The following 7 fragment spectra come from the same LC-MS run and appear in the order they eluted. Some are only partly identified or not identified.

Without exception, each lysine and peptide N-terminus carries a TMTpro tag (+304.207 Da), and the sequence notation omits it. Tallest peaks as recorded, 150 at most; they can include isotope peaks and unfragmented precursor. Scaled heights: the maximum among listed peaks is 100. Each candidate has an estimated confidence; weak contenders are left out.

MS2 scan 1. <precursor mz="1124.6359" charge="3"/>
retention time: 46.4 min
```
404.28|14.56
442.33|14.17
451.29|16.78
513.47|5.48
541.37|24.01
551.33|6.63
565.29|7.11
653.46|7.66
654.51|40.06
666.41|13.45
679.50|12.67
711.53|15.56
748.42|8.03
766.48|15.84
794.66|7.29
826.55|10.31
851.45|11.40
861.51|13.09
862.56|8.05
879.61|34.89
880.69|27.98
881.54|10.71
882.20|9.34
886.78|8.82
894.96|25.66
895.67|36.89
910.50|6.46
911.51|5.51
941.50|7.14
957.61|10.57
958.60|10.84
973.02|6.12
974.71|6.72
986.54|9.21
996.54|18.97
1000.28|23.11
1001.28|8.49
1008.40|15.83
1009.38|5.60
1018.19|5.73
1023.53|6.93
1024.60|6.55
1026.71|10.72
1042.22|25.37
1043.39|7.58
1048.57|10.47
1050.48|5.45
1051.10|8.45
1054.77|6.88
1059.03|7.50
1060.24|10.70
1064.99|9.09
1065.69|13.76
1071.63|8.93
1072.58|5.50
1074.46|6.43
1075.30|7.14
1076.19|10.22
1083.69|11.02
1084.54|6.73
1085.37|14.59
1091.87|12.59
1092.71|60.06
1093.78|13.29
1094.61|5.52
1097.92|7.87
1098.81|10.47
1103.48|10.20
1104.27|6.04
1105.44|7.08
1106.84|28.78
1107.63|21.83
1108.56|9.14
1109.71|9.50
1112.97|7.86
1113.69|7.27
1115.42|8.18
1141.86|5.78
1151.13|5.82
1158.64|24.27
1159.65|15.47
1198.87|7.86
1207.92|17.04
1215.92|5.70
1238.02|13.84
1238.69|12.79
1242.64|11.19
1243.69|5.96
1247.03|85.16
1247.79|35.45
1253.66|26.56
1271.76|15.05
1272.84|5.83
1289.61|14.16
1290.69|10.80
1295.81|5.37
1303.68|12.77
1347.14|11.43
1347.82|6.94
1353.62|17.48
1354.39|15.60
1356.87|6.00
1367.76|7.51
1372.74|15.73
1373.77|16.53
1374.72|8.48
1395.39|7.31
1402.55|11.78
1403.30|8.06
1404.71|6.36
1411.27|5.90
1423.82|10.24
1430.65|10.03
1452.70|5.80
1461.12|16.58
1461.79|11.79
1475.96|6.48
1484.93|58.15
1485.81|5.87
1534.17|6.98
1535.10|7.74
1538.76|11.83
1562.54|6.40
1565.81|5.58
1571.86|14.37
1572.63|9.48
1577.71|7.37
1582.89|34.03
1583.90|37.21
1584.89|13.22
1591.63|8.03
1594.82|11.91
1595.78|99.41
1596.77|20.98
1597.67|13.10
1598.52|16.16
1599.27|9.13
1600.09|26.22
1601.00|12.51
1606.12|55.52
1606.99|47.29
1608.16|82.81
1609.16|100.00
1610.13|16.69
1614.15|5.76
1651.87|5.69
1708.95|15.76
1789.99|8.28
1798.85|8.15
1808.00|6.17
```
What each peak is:
b1+ 404.28
y1+ 451.29
b2+ 551.33
y2+ 565.29
y3+ 666.41
b3+ or b9++ 679.50
b4+ 766.48
y4+ 794.66
b5-H2O+ 861.51
b5-H2O+ M+1 862.56
b5+ 879.61
b10++ 895.67
y5+ 957.61
b6-H2O+ 958.60
y12++ 1008.40
b13-H2O++ 1042.22
b13++ 1051.10
y13++ 1065.69
y6+ 1071.63
y6+ M+1 1072.58
b7+ 1113.69
b15++ 1151.13
y7+ 1158.64
y7+ M+1 1159.65
y15++ 1198.87
b8+ 1242.64
b8+ M+1 1243.69
y16++ 1247.03
y8-H2O+ 1253.66
y8+ 1271.76
y8+ M+1 1272.84
b17++ 1289.61
y17++ 1303.68
y18++ 1347.14
b18++ 1353.62
y9+ 1372.74
y9+ M+1 1373.77
y19++ 1411.27
y20++ 1484.93
y11+ 1582.89
y11+ M+1 1583.90
b10+ 1789.99
Candidate sequences:
  VFQSLPHEN[Deamidated]KPLTLSNYQTNK	fairly confident, 95%
Molecular formula: C134[13C]21H246N32[15N]6O44
Theoretical neutral mass: 3370.8707 Da
Mass error: +4.5 ppm
Measured neutral mass: 3370.886 Da
Residues the ladder does not order: P11-L12

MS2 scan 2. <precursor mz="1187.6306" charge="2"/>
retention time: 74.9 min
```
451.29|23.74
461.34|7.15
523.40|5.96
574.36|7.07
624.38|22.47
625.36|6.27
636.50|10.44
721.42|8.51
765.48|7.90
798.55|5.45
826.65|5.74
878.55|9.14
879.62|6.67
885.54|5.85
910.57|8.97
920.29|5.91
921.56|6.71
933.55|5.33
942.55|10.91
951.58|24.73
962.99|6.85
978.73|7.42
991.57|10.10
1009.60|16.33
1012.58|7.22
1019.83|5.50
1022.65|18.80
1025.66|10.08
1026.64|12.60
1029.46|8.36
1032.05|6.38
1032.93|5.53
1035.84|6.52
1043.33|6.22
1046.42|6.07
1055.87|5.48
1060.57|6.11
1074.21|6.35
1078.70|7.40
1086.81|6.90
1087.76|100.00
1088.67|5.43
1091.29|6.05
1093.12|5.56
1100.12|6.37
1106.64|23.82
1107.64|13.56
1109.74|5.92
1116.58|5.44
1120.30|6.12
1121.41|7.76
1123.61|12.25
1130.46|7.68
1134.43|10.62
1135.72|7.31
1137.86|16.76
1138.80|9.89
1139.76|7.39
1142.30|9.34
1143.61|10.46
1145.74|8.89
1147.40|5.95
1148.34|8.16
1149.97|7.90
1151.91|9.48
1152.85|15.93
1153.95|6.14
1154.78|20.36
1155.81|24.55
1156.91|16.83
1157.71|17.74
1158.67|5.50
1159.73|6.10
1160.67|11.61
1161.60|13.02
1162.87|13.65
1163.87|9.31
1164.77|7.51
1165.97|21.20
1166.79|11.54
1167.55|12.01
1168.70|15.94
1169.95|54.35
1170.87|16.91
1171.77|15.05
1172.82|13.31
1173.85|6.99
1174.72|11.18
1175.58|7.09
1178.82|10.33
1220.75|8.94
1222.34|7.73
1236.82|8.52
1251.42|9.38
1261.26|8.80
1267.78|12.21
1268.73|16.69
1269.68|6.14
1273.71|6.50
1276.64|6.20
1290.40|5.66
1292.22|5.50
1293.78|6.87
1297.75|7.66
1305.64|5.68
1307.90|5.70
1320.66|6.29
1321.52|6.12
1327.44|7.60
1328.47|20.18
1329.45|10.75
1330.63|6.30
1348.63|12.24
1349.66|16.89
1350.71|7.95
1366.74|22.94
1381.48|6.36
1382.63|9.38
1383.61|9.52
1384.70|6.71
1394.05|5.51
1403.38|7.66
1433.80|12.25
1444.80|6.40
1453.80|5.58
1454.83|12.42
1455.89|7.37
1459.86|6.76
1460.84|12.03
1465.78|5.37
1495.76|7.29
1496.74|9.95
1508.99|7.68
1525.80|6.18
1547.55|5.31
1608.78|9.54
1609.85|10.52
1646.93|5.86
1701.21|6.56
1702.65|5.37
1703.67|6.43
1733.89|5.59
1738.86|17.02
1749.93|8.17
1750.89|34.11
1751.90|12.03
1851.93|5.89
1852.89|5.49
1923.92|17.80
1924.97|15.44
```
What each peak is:
y1+ 451.29
b2+ 523.40
b3+ 624.38
b3+ M+1 625.36
y3+ 636.50
b4+ 721.42
y4+ 765.48
y5+ 878.55
b6+ 921.56
y6+ 1025.66
y7+ 1154.78
p-H2O++ 1178.82
b9+ 1220.75
y8+ 1267.78
b10+ 1349.66
b10+ M+1 1350.71
y9+ 1382.63
y9+ M+1 1383.61
y10+ 1453.80
b11+ 1496.74
b12+ 1609.85
y13-NH3+ 1733.89
b13+ 1738.86
y13+ 1750.89
y13+ M+1 1751.90
y14+ 1851.93
b14+ 1852.89
b15+ 1923.92
b15+ M+1 1924.97
Candidate sequences:
  SMTPAQ[Deamidated]ADLEFLENAK	doubtful, 35%
Measured neutral mass: 2373.247 Da

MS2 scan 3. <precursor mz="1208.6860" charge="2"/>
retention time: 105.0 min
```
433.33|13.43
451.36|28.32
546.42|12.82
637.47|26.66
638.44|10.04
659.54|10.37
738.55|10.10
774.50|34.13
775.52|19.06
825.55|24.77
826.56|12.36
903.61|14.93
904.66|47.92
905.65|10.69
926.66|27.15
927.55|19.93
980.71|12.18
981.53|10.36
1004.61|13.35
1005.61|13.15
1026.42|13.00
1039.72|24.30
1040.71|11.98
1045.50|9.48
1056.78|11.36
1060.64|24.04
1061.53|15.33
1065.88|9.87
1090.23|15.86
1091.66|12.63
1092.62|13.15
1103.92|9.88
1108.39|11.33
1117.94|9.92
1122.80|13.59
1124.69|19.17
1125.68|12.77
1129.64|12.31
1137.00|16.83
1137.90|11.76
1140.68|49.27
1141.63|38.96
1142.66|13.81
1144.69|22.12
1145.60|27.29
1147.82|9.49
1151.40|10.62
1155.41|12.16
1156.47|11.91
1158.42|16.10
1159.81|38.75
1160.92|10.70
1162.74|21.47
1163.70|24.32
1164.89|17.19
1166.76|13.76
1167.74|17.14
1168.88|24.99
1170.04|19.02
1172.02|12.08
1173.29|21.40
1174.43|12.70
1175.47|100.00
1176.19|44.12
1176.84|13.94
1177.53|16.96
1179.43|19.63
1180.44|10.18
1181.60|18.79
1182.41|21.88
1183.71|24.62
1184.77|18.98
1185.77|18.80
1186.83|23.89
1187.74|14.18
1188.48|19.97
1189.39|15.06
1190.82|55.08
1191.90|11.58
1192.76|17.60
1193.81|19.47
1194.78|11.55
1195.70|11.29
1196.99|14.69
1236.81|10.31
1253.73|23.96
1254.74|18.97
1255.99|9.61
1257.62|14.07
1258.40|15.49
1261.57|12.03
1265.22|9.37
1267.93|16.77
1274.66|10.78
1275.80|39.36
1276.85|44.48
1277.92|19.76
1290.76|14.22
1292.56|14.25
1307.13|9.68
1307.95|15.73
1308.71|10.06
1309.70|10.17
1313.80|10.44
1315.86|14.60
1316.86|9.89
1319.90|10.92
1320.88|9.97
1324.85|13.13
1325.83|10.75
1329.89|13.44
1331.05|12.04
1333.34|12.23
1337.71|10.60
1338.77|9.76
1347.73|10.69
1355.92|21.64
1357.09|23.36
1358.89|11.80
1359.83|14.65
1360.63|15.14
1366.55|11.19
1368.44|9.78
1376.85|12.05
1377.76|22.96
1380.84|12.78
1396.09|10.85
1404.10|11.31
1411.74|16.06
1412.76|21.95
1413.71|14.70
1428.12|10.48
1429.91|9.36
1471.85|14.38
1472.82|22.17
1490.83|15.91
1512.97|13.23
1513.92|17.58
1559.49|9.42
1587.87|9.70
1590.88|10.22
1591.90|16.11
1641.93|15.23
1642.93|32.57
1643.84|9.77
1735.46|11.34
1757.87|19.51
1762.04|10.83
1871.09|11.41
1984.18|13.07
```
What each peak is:
b1+ 433.33
y1+ 451.36
b2+ 546.42
y2+ 637.47
y2+ M+1 638.44
b3+ 659.54
y3+ 738.55
b4+ 774.50
b4+ M+1 775.52
y4+ 825.55
y4+ M+1 826.56
b5+ 903.61
y5+ 926.66
y5+ M+1 927.55
b6+ 1004.61
y6+ 1039.72
y6+ M+1 1040.71
b7+ 1091.66
y7+ 1140.68
y7+ M+1 1141.63
b8-H2O+ 1144.69
b8+ 1162.74
y8-NH3+ 1236.81
y8+ 1253.73
y8+ M+1 1254.74
b9+ 1275.80
y9+ 1324.85
y9+ M+1 1325.83
b10-NH3+ 1359.83
b10-NH3+ M+1 1360.63
b10+ 1376.85
b11-H2O+ 1471.85
y11+ 1512.97
b12+ 1590.88
y12+ 1641.93
b14-NH3+ 1762.04
Candidate sequences:
  QLLDETSAITLTSTWK via the M+1 peak	confident, 98%
Molecular formula: C96[13C]14H181N21[15N]4O34
Theoretical neutral mass: 2414.3554 Da
Measured neutral mass: 2415.357 Da (M+1 peak)
Residues the ladder does not order: none

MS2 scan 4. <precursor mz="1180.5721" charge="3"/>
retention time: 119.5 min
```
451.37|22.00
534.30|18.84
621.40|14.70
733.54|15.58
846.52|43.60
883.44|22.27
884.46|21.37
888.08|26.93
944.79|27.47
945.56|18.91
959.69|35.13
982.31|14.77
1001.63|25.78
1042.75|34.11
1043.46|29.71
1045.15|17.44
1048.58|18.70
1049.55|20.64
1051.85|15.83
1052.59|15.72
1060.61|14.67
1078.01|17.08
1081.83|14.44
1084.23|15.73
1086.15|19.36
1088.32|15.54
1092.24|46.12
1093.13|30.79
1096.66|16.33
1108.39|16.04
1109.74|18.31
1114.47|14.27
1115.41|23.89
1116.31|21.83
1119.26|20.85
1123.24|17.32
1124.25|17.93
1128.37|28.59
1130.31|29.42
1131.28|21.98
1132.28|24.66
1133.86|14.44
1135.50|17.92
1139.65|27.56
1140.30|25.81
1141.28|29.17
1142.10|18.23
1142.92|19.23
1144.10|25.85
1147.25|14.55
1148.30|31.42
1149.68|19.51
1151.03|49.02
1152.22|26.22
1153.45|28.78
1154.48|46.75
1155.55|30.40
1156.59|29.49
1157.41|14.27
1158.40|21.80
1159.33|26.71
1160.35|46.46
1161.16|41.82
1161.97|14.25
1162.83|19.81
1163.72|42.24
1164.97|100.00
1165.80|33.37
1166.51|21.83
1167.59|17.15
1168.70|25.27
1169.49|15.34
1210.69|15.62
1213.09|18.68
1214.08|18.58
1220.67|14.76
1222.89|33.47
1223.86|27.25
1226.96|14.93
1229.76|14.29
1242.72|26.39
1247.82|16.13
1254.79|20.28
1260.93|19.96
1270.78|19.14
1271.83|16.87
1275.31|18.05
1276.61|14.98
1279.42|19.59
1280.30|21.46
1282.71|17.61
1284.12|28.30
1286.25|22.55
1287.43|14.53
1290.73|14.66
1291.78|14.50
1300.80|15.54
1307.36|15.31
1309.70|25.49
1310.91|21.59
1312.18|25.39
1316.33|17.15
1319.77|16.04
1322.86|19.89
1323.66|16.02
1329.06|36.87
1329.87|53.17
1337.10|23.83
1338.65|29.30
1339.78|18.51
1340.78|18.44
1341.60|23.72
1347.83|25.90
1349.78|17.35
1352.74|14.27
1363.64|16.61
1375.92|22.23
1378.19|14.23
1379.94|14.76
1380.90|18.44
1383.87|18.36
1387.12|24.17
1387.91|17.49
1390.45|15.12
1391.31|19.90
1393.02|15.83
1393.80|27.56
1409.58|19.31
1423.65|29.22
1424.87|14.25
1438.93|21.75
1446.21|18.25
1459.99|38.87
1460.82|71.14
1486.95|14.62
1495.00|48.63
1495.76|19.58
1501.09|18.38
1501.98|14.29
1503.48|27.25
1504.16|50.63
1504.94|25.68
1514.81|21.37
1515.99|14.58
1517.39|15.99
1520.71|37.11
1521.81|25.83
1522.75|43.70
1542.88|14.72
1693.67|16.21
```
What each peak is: no ion series assigned
Candidate sequences: none found
Measured neutral mass: 3538.694 Da

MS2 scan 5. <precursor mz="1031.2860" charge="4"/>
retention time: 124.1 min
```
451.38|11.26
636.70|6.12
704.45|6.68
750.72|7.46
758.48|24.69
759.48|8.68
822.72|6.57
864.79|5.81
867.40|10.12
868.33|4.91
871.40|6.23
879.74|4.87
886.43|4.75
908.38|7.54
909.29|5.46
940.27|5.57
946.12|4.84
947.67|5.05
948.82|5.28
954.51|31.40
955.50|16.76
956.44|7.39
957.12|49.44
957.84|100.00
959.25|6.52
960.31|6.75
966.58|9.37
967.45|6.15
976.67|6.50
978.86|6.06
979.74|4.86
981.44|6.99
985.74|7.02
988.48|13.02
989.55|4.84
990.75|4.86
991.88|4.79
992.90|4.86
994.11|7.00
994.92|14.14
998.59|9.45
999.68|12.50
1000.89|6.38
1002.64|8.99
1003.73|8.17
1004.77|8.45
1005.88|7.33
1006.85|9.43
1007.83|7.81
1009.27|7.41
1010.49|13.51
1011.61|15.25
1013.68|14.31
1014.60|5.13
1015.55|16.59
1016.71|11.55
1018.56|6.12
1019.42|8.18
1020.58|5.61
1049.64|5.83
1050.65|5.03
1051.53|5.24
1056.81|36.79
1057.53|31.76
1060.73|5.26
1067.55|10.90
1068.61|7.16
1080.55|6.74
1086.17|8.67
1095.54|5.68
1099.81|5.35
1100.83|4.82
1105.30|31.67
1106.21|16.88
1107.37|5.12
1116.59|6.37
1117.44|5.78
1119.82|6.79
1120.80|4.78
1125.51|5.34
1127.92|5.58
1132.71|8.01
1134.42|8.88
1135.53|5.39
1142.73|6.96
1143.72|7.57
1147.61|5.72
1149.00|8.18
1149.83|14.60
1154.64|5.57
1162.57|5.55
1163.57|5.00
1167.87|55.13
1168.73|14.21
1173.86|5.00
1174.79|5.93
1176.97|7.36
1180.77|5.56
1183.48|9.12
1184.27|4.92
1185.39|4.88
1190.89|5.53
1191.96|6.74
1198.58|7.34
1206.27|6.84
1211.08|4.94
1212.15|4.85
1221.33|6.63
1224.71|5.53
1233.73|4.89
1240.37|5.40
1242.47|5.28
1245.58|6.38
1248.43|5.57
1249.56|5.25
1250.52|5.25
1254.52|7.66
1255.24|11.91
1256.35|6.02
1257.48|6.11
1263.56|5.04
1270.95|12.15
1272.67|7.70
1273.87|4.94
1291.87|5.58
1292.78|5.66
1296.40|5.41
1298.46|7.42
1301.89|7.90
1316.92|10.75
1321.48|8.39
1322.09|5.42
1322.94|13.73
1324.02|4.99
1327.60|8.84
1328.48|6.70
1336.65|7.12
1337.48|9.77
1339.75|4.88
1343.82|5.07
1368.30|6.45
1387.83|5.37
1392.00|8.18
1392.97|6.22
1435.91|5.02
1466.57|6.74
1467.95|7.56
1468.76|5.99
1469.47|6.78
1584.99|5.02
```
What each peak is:
y6+ 704.45
y7+ 867.40
y7+ M+1 868.33
y8+ 954.51
y8+ M+1 955.50
b15++ 957.12
y19++ 1056.81
y9+ 1067.55
y9+ M+1 1068.61
y20++ 1105.30
b19++ 1149.00
y21++ 1183.48
b21++ 1270.95
b22++ 1327.60
y12+ 1339.75
b23++ 1392.00
Candidate sequences:
  QPVTVTELVDSGILRPSTVNELESGQISYDEVGER via the M+1 peak	leaning, 70%
  Q[Deamidated]PVTVTELVDSGILRPSTVNELESGQISYDEVGER	doubtful, 10%
Measured neutral mass: 4121.115 Da (M+1 peak)

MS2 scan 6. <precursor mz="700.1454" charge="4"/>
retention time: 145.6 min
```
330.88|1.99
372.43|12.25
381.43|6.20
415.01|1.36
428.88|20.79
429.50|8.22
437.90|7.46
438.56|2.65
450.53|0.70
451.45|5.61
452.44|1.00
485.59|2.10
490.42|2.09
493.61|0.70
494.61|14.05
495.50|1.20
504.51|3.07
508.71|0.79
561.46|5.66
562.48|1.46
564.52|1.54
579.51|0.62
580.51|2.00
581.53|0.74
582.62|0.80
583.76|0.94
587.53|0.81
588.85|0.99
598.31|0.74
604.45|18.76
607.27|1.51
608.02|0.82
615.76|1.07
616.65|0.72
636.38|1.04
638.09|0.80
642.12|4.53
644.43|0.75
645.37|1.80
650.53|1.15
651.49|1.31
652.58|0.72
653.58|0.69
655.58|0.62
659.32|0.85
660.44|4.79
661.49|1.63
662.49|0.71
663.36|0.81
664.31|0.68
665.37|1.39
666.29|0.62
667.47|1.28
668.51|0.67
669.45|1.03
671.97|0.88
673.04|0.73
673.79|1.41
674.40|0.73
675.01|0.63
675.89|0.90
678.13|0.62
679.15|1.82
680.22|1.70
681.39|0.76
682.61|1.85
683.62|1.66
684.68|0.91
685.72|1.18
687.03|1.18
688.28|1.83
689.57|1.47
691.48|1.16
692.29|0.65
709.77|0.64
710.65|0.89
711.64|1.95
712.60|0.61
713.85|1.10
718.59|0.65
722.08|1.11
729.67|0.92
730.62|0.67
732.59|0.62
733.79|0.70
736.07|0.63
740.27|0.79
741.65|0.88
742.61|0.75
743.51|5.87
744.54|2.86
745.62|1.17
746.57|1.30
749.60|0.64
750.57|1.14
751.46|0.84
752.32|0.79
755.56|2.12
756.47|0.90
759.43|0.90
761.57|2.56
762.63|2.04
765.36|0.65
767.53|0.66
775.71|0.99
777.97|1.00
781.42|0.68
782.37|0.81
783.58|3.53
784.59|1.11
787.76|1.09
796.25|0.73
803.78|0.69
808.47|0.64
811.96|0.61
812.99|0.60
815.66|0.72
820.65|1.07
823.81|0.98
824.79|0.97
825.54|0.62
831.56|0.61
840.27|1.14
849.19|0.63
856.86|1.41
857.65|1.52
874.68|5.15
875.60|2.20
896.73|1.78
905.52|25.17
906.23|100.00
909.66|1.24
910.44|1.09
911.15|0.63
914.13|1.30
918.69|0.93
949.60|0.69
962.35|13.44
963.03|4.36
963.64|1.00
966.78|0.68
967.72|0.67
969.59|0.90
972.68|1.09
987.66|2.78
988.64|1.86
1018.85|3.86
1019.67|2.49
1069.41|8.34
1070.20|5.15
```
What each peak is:
b2+ 490.42
b7++ 494.61
b3+ 561.46
b3+ M+1 562.48
y16+++ 604.45
b4+ 660.44
b4+ M+1 661.49
b5-H2O+ 743.51
b5+ 761.57
y14++ 783.58
b6+ 874.68
b6+ M+1 875.60
y16++ 905.52
y17++ 962.35
b7+ 987.66
b7+ M+1 988.64
y18++ 1018.85
y19++ 1069.41
Candidate sequences:
  GQAVTLLPFFTSLTGGSLEELRR via the M+1 peak	confident, 99%
Molecular formula: C120[13C]7H207N31[15N]2O37
Theoretical neutral mass: 2795.5506 Da
Measured neutral mass: 2796.552 Da (M+1 peak)
Residues the ladder does not order: G1-Q2, P8-F9, F10-R23

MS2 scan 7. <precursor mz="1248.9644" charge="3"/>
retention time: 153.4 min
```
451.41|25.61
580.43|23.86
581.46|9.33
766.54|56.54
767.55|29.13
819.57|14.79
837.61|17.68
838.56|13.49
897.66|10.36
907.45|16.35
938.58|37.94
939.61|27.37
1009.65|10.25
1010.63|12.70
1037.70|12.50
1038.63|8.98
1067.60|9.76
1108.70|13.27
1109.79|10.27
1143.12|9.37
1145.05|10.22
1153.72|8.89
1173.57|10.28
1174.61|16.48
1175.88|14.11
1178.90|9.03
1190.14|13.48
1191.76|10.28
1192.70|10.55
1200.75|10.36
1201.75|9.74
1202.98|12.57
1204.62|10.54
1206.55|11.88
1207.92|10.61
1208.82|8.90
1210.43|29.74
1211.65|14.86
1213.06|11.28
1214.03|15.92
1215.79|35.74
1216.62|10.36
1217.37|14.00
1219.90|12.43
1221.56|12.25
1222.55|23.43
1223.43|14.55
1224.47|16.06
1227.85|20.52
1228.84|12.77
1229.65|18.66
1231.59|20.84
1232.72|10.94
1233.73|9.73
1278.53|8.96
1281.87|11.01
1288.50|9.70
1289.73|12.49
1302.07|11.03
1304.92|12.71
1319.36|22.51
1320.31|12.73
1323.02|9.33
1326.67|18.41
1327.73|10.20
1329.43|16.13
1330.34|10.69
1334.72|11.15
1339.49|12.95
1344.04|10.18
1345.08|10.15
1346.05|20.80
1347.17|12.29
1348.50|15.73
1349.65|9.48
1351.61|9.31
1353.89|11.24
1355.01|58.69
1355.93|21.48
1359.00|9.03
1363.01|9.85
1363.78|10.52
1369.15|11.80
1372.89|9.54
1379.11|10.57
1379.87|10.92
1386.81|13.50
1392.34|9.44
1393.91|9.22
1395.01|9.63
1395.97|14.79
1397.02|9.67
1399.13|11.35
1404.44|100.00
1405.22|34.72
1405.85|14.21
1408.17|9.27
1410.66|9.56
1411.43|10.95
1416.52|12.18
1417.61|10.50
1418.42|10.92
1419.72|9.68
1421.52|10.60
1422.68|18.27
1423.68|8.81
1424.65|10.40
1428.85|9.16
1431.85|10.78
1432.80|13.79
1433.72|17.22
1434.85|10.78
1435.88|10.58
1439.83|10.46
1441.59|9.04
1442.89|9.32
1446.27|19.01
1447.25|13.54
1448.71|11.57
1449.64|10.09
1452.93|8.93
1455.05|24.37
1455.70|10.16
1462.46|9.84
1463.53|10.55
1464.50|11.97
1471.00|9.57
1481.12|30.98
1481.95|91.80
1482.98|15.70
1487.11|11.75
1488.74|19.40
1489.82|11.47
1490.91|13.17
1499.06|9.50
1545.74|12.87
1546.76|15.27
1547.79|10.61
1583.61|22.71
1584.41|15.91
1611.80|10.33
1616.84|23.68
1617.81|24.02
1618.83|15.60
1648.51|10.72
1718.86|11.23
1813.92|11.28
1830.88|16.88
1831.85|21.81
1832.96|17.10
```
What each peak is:
y1+ 451.41
y2+ 580.43
y2+ M+1 581.46
y3+ 766.54
y3+ M+1 767.55
b5+ or y4-H2O+ 819.57
y4+ 837.61
y5+ 938.58
y5+ M+1 939.61
y6+ 1037.70
y6+ M+1 1038.63
y7+ 1108.70
y7+ M+1 1109.79
b8+ 1174.61
y9+ 1326.67
y9+ M+1 1327.73
b10+ 1432.80
y10+ 1439.83
y23++ 1463.53
b25-H2O++ 1481.12
b11+ 1545.74
b11+ M+1 1546.76
b12+ 1616.84
b12+ M+1 1617.81
Candidate sequences:
  AVTNEPEEEELATLSEEEIAM[Oxidation]AVTAWEK via the M+1 peak	doubtful, 30%
  AVTN[Deamidated]EPEEEELATLSEEEIAM[Oxidation]AVTAWEK	doubtful, 20%
Measured neutral mass: 3743.871 Da (M+1 peak)

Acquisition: The analysed material came from Homo sapiens. HEK293T cells were subjected to Torin1 treatment or withdrawal of single amino acids, and newly synthesized proteins were labelled with azidohomoalanine, enriched on streptavidin and quantified by TMTpro 16plex. Sample details: strain: HEK293T; material: cultured cells; extract: AHA-labelled newly synthesized proteins, streptavidin enrichment. The proteins had been digested by trypsin. Acquired on Orbitrap Fusion Lumos with CID. Low-resolution MS/MS; allow 0.5 m/z on fragment masses.